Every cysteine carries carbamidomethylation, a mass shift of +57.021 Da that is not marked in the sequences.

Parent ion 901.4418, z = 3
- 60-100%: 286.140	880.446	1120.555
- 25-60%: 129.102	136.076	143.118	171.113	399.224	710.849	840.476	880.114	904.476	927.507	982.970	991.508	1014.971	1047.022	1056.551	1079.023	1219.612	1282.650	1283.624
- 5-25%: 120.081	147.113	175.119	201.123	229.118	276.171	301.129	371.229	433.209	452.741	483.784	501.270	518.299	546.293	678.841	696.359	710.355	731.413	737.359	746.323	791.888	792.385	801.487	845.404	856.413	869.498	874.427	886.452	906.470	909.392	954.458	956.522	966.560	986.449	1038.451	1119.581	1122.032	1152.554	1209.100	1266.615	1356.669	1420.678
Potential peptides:
1) GIDLFKGPQYYHYESPM(ox)ILAMGR (confidence 0.50)
2) GIDLFKGPQYYHYESPMILAM(ox)GR (confidence 0.45)
Too few site-determining ions to place the modification firmly.
Observed mass: 2701.304 Da
Peak labels for the first candidate: 286.140: b3 | 880.446: precursor-CH4SO^3 M+1 | 1120.555: y10 | 143.118: a2 | 1283.624: y11 | 136.076: imm. Y | 1014.971: y17^2 | 982.970: y17-CH4SO^2 | 1056.551: y10-CH4SO | 1219.612: y11-CH4SO | 399.224: b4 | 904.476: y8 | 1079.023: y18^2 | 710.849: y12^2 | 840.476: y8-CH4SO | 880.114: precursor-CH4SO^3 | 927.507: y9-CH4SO | 171.113: b2 | 991.508: y9 | 1047.022: y18-CH4SO^2 | 1282.650: b11 | 276.171: internal FK | 710.355: b12^2 | 371.229: a4 | 546.293: b5 | 1152.554: y19^2 | 1420.678: y12 | 120.081: imm. F | 518.299: a5 | 856.413: b14^2 | 1119.581: b10 | 1356.669: y12-CH4SO | 986.449: y16^2 | 301.129: internal YH | 792.385: y13^2 | 731.413: b7 | 954.458: y16-CH4SO^2 | 956.522: b9 | 201.123: internal ID-CO | 175.119: y1 | 229.118: internal ID | 791.888: b13^2 | 452.741: y8^2 | 678.841: y12-CH4SO^2 | 1266.615: y21^2 | 1209.100: y20^2

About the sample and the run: Source organism: Dicentrarchus labrax. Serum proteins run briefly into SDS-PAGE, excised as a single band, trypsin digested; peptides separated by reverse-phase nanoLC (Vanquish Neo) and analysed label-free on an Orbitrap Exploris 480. Conditions of this sample: material: blood serum. Proteins were subjected to digestion with trypsin. MS instrument: Orbitrap Exploris 480.